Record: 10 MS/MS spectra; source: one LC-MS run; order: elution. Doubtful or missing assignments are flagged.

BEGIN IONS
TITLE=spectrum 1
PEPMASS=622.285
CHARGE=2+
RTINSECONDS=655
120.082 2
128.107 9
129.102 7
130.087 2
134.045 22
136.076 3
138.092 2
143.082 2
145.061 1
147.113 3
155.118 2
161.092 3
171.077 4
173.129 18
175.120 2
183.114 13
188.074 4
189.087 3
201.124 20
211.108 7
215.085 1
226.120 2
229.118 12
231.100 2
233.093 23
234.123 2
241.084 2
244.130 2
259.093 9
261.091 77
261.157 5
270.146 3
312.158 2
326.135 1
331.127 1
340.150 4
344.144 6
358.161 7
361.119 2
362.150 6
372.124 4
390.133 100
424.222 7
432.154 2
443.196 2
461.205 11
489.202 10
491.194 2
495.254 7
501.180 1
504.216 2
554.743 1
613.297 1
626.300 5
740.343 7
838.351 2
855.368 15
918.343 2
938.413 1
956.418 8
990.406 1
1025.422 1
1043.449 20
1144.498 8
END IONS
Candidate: VTSTN(+0.98)NMAYNK (prob. 0.95)
Explained intensity: 31%; From protein: PDZ and LIM domain protein 5 (PDLIM5, Q96HC4)
Peaks accounted for: y9 1043.449, b2 201.124, a2 173.129, y7 855.368, b2-H2O 183.114, y8 956.418, y10 1144.498, y3 424.222, y4 495.254, y1-H2O 129.102, y6 740.343, y5 626.300, y2 261.157, b3-H2O 270.146, y1 147.113, immonium Y 136.076, y2-NH3 244.130, int N(+0.98)NMA 432.154, int N(+0.98)NM 361.119, y7-NH3 838.351, y1-NH3 130.087, int TN(+0.98)N 331.127, y8-H2O 938.413

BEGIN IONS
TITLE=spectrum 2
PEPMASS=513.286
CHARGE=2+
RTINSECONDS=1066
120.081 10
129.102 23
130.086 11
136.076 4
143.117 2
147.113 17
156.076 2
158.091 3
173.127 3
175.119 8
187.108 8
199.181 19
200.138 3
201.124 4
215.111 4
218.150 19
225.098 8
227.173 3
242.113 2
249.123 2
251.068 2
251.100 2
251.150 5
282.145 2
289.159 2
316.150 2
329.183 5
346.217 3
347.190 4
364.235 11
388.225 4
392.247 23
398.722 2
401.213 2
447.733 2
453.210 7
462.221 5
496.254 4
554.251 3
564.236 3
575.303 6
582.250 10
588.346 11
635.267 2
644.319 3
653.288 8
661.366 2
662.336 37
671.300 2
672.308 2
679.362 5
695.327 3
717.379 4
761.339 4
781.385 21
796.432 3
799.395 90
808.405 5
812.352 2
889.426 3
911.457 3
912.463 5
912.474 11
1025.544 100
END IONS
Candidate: LLHSLDQ(+0.98)AK (prob. 0.99)
Explained intensity: 54%; From protein: Laminin subunit alpha-5 (LAMA5, O15230)
Peaks accounted for: y7 799.395, y6 662.336, y1-H2O 129.102, y7-H2O 781.385, y2 218.150, a2 199.181, y1 147.113, b3 364.235, y8 912.474, y1-NH3 130.086, int HS 225.098, int HSLD 453.210, y5 575.303, int LH 251.150, y4 462.221, y3-H2O 329.183, y2-NH3 201.124, y3 347.190, y2-H2O 200.138, b2 227.173, y6-H2O 644.319, y8-H2O++ 447.733, int SLD 316.150, b6-H2O 661.366

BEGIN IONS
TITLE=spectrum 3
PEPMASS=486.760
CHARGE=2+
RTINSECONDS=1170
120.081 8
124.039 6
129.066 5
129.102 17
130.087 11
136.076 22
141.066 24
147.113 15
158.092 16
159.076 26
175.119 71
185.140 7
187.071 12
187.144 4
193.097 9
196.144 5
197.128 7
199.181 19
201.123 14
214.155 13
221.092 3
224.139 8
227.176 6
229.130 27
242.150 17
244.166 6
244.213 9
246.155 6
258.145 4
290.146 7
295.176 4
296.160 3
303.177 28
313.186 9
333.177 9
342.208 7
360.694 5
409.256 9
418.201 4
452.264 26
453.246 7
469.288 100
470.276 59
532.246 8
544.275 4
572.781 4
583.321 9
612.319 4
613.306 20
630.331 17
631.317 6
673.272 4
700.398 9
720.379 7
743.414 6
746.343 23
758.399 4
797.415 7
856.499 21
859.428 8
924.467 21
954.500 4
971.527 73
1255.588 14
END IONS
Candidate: LLDVNN(+0.98)QR (prob. 0.85); LLDVN(+0.98)NQR (prob. 0.05)
The fragments leave the site open.
Explained intensity: 20%; From protein: Agrin (AGRN, O00468)
Peaks accounted for for the first candidate: y1 175.119, y2 303.177, y6 746.343, a2 199.181, y1-NH3 158.092, y4 532.246, y7 859.428, y5 631.317, b2 227.176, y3 418.201

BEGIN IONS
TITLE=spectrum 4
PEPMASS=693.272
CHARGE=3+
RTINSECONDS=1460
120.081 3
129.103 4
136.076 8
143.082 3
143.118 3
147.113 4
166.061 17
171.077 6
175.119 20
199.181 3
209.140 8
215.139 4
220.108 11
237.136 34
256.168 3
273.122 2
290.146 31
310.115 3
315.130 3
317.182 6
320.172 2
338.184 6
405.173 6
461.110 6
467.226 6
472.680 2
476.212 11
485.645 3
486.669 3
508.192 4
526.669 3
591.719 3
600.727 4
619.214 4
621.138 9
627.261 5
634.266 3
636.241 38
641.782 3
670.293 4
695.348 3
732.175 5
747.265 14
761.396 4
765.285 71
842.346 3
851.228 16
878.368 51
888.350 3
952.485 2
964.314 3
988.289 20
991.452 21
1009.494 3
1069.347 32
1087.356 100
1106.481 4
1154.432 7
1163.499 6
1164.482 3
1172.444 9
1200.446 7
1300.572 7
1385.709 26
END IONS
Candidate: VHTEC(+57.02)C(+47.98)HGDLLEC(+57.02)ADDR (prob. 0.90)
Explained intensity: 70%; From protein: Albumin (ALB, P02768)
Peaks accounted for: b9 1087.356, y6 765.285, y7 878.368, y5 636.241, b2 237.136, b9-H2O 1069.347, y2 290.146, y8 991.452, y1 175.119, y4 476.212, a10 1172.444, a2 209.140, b10 1200.446, y11 1300.572, y3 405.173, y10 1163.499, b4 467.226, b3 338.184, int C(+47.98)HGD 461.110, b5 627.261, y9 1106.481, y5-NH3 619.214, b10++ 600.727, b10-H2O++ 591.719, b8++ 486.669, y5-NH3++ 310.115, y11-H2O++ 641.782, y2-NH3 273.122, b3-H2O 320.172

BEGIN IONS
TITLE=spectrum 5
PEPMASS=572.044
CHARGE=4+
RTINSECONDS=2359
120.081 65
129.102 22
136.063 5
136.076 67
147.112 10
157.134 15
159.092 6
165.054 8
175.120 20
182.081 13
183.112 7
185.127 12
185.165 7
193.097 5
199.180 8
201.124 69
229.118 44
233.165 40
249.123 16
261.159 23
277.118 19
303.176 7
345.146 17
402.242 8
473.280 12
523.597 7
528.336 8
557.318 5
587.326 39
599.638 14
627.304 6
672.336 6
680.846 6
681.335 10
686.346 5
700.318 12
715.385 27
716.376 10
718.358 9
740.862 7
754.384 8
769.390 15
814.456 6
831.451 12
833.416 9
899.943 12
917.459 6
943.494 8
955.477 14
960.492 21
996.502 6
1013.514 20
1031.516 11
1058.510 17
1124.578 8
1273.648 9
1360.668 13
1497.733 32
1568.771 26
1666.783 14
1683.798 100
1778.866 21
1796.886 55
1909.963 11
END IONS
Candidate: VEFLLN(+0.98)AHSSKDEVQNAVQR (prob. 0.90)
Explained intensity: 67%; From protein: Collagen alpha-3(VI) chain (COL6A3, P12111)
Peaks accounted for: y15 1683.798, a2 201.124, immonium F 120.081, y16 1796.886, b2 229.118, int FL-CO 233.165, y5 587.326, y13 1497.733, y6 715.385, y14 1568.771, int FL 261.159, y16-H2O 1778.866, y1 175.120, int EF 277.118, y9 1058.510, int EF-CO 249.123, y15-NH3 1666.783, y16+++ 599.638, y17++ 955.477, y12 1360.668, y4 473.280, y17 1909.963, y11 1273.648, y15-H2O++ 833.416, y3 402.242, y8 943.494, y13-NH3++ 740.862, y2 303.176, y14+++ 523.597, y12-NH3++ 672.336, y7 814.456, y12++ 680.846, y18+++ 686.346

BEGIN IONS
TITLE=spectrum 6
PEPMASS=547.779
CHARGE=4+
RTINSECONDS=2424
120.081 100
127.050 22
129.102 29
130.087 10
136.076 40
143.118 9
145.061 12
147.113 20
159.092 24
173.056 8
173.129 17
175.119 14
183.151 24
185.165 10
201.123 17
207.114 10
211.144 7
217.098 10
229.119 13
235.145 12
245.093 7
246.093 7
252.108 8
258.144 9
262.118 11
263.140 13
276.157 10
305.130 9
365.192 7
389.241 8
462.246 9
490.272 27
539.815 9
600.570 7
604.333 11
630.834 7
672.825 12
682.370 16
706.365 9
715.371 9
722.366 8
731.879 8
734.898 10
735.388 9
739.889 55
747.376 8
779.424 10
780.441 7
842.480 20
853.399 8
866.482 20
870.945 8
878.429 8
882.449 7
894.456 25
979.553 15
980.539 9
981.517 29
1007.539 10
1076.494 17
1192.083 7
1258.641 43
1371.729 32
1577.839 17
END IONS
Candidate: FNWYVDGVEVHNAKTK(+27.99)PR (prob. 0.50); FNWYVDGVEVHNAK(+27.99)TKPR (prob. 0.35)
The fragments leave the site open.
Peaks accounted for for the first candidate: immonium F 120.081, y13++ 739.889, immonium Y 136.076, y8++ 490.272, immonium W 159.092, y7 842.480, y14 1577.839, y12++ 682.370, y8 979.553, y1 175.119, y10++ 604.333, b2 262.118, y9++ 539.815, y15++ 870.945, b2-NH3 245.093

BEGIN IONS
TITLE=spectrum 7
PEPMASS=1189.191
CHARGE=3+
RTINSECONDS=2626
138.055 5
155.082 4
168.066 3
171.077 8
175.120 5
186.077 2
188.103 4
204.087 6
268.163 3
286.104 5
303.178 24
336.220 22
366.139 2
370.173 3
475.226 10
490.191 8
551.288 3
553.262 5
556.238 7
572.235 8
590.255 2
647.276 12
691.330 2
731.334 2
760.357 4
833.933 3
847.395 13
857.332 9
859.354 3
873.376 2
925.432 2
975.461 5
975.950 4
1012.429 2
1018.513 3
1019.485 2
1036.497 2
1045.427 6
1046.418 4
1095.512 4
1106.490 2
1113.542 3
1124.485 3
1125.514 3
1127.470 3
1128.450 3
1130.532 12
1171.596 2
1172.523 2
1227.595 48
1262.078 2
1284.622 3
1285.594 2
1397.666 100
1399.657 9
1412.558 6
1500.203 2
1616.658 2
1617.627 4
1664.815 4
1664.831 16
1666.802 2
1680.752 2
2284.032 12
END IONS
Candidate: GDP(+15.99)GFP(+15.99)GAQGEP(+15.99)GSQGEP(+15.99)GDPGLP(+15.99)GPP(+15.99)GLSIGDGDQR (prob. 0.35)
Peaks accounted for: y14 1397.666, y12 1227.595, y2 303.178, y17 1664.831, y8 847.395, y11 1130.532, y6 647.276, y4 475.226, int P(+15.99)G 171.077, b5 490.191, y5-H2O 572.235, int P(+15.99)GAQGE 556.238, b11 1045.427, b15-H2O 1412.558, int P(+15.99)GDPGL 553.262, b3 286.104, y20++ 975.461, y1 175.120, int PG 155.082, y7 760.357, y13 1284.622, b9 859.354, int P(+15.99)GAQ 370.173, b17 1616.658, y5 590.255

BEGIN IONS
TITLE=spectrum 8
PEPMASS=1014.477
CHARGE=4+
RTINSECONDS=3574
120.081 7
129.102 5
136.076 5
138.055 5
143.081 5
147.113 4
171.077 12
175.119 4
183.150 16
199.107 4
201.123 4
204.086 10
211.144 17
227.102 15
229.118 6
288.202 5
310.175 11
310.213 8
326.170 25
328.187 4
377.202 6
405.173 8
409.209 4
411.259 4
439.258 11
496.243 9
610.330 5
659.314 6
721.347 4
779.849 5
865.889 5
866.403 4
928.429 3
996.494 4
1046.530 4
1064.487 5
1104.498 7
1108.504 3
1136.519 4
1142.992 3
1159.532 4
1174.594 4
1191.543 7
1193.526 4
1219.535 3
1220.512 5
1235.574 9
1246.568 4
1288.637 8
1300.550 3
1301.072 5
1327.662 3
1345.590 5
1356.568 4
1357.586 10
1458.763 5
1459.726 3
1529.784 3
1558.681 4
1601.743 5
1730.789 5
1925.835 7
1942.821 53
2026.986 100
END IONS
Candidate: YASIC(+57.02)Q(+0.98)QNGLVPIVEPEVIPDGDHDLEHC(+57.02)QYVTEK via the M+1 peak (prob. 0.45); YASIC(+57.02)QQ(+0.98)NGLVPIVEPEVIPDGDHDLEHC(+57.02)QYVTEK via the M+1 peak (prob. 0.45)
From protein: Fructose-bisphosphate aldolase B (ALDOB, P05062)
Peaks accounted for for the first candidate: y16 1942.821, int VEP 326.170, int PIVE 439.258, b11 1235.574, int LVP 310.213, y16-NH3 1925.835, y3 377.202, immonium Y 136.076, y12++ 779.849, y8 1064.487, y1-H2O 129.102, y14++ 865.889, y28++ 1601.743, y1 147.113, y12 1558.681, y21-H2O++ 1246.568, y9 1193.526, b10 1136.519, a10 1108.504, y25++ 1459.726

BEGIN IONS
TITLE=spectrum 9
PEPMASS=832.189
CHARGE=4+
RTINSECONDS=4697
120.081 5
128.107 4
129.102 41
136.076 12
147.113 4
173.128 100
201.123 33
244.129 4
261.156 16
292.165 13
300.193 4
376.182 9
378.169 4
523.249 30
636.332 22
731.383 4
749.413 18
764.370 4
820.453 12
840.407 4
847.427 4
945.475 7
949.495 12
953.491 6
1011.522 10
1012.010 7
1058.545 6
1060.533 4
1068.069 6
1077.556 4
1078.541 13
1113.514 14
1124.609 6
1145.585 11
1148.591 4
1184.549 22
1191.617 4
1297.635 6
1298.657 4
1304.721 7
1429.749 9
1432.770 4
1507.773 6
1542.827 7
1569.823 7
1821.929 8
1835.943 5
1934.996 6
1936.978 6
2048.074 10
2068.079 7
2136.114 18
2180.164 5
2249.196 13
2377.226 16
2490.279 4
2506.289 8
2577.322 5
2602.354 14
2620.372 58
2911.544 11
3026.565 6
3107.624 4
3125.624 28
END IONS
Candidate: SIVDYKPNLDLLEQQHQLIQ(+0.98)EALIFDNK (prob. 0.99)
Explained intensity: 76%; From protein: Alpha-actinin-4 (ACTN4, O43707)
Peaks accounted for: a2 173.128, y22 2620.372, y1-H2O 129.102, b2 201.123, y4 523.249, y26 3125.624, y5 636.332, y6 749.413, b20 2377.226, y2 261.156, y22-H2O 2602.354, y9 1078.541, int YK 292.165, y8 949.495, y7 820.453, immonium Y 136.076, b10 1145.585, y24 2911.544, b17++ 1011.522, y3 376.182, b21 2506.289, y13 1569.823, y11 1304.721, y17 2068.079, y16-H2O 1936.978, y25 3026.565, b18++ 1068.069, b19++ 1124.609, immonium F 120.081, b22 2577.322, y12 1432.770, b3 300.193, y10 1191.617, y1 147.113, y26-H2O 3107.624, b27+++ 1060.533, y19++ 1148.591, y2-NH3 244.129, int VDY 378.169

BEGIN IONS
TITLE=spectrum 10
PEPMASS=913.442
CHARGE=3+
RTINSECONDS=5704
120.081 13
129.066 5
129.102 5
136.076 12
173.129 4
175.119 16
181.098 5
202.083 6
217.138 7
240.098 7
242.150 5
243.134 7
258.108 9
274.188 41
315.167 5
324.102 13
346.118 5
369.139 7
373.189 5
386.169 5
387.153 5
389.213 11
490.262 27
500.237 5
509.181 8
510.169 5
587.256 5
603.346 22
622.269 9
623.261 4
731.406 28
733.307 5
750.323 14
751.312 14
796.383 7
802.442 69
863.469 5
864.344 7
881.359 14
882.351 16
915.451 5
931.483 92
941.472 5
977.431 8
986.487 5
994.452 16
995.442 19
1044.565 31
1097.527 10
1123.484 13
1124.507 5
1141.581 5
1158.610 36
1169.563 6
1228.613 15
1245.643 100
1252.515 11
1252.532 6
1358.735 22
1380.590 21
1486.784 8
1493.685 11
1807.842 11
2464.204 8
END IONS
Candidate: YC(+57.02)GQLQMIQ(+0.98)EQISNLEAQITDVR (prob. 0.55); YC(+57.02)GQLQ(+0.98)MIQEQISNLEAQITDVR (prob. 0.35)
The fragments leave the site open.
From protein: Keratin, type I cytoskeletal 9 (KRT9, P35527)
Peaks accounted for for the first candidate: y11 1245.643, y8 931.483, y7 802.442, y2 274.188, y10 1158.610, y9 1044.565, y6 731.406, y4 490.262, y5 603.346, y12 1358.735, b11 1380.590, b8 994.452, y1 175.119, y11-NH3 1228.613, b6 750.323, b7 881.359, b9 1123.484, b2 324.102, immonium Y 136.076, b15 1807.842, y3 389.213, b12 1493.685, int EQ 258.108, b5 622.269, b4 509.181, y13 1486.784, int Q(+0.98)EQ-H2O 369.139, b7-NH3 864.344, int IQ(+0.98) 243.134, int EQ-H2O 240.098, b10 1252.532, int SN 202.083, y17-NH3++ 986.487, int QL 242.150, int Q(+0.98)EQ 387.153, int LQM 373.189, y10-NH3 1141.581, int ISN 315.167, int C(+57.02)GQ 346.118, int IQ(+0.98)EQ 500.237

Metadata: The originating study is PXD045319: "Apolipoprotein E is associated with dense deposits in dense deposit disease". Sample organism: Homo sapiens. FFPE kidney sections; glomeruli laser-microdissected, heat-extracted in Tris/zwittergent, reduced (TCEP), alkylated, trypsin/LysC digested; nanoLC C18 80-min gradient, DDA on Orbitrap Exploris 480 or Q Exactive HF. Recorded for this sample: material: laser-microdissected glomeruli (FFPE kidney biopsy). The digestion used trypsin.